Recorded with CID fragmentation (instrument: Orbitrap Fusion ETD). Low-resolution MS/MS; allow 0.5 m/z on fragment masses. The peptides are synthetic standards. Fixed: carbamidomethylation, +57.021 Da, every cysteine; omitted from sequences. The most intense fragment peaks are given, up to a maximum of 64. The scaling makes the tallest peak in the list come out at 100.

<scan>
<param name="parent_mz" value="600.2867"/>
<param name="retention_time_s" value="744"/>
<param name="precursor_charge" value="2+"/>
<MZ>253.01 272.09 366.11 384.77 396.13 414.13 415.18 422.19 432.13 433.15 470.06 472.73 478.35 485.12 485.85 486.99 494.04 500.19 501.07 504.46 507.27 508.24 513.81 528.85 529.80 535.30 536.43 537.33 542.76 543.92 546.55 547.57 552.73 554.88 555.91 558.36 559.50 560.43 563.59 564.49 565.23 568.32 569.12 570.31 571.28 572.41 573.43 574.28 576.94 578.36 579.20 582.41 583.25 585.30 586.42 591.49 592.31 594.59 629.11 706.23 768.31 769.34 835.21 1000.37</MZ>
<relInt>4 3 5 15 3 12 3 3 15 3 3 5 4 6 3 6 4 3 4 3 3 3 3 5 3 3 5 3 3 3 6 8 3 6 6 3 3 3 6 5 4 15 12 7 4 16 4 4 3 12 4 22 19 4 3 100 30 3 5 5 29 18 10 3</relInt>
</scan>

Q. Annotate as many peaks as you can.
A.
384.77 y7++
414.13 b5-H2O
415.18 b5-H2O isotope
432.13 b5
433.15 b5 isotope
574.28 y5
591.49 p-H2O++
768.31 y7
769.34 y7 isotope

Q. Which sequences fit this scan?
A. {"(+26)-SSSGSPPSPQSR": 0.90}